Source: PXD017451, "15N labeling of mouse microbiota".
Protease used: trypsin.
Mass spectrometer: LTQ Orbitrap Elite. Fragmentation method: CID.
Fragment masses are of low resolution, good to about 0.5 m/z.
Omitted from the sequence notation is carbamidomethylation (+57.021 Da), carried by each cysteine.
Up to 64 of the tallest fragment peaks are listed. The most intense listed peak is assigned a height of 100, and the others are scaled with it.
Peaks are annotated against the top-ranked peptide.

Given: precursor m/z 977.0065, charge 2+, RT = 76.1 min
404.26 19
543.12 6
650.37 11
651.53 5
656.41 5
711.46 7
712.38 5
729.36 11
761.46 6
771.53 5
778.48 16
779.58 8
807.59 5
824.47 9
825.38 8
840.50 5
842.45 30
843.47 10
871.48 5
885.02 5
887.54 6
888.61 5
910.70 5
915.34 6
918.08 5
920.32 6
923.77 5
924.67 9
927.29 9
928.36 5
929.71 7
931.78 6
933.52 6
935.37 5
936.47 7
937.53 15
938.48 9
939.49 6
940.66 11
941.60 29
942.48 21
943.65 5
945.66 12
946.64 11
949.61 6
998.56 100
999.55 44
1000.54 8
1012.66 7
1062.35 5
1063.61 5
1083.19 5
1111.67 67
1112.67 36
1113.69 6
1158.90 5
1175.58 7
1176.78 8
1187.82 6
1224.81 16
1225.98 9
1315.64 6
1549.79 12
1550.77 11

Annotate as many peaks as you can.
m/z 404.26: y(4)
m/z 650.37: y(6)
m/z 778.48: y(7)
m/z 941.60: y(8)
m/z 998.56: y(9)
m/z 1111.67: y(10)
m/z 1224.81: y(11)
m/z 729.36: b(6)
m/z 842.45: b(7)
m/z 1012.66: b(9)
m/z 1175.58: b(10)
m/z 1549.79: b(13)
m/z 761.46: y(7)-NH3
m/z 711.46: b(6)-H2O
m/z 824.47: b(7)-H2O
m/z 937.53: b(8)-H2O
m/z 651.53: y(6) 13C
m/z 779.58: y(7) 13C
m/z 843.47: b(7) 13C
m/z 942.48: y(8) 13C
m/z 999.55: y(9) 13C
m/z 1112.67: y(10) 13C
m/z 1225.98: y(11) 13C
m/z 1550.77: b(13) 13C

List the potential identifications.
LDEENQIIGYQFVSLGK
Certainty: 99%
Other possibilities: none